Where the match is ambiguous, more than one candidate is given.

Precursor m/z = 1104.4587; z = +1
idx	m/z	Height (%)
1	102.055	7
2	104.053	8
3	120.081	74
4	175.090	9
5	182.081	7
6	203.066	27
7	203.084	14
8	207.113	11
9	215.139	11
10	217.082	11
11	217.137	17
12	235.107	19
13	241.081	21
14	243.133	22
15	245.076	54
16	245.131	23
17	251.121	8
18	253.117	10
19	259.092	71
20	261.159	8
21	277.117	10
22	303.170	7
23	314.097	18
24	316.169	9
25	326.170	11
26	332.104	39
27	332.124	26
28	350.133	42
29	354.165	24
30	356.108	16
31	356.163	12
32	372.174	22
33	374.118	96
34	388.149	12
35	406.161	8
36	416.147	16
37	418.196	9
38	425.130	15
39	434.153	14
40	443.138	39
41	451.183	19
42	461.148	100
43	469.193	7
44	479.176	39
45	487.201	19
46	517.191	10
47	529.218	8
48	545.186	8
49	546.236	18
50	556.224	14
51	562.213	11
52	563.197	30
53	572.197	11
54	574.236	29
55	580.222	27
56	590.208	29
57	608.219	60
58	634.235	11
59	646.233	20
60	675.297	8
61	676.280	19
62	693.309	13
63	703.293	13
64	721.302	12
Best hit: FSDEEIMAY - very high
Precursor error: +3.0 ppm
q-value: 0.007
From protein: Protein CLEC16A (CLEC16A, Q2KHT3)
Protein positions: 133-141
Taxon: Homo sapiens
Peak identities:
  102.055 imm E
  104.053 imm M
  120.081 imm F
  182.081 y1
  207.113 a2
  235.107 b2
  253.117 y2
  316.169 int. IMA
  350.133 b3
  354.165 int. EEI-H2O
  356.108 int. DEE-H2O
  372.174 int. EEI
  374.118 int. DEE
  451.183 a4
  461.148 int. SDEE
  479.176 b4
  487.201 int. DEEI
  580.222 a5
  590.208 b5-H2O
  608.219 b5
  693.309 a6
  703.293 b6-H2O
  721.302 b6

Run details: The sample was taken from Homo sapiens. Sample details: strain: C8166; material: T cell line cells; treatment: uninfected; extract: HLA class I-bound peptides (W6/32 immunoprecipitation). No enzymatic digestion preceded the measurement of these peptides. Which instrument? Orbitrap Fusion Lumos.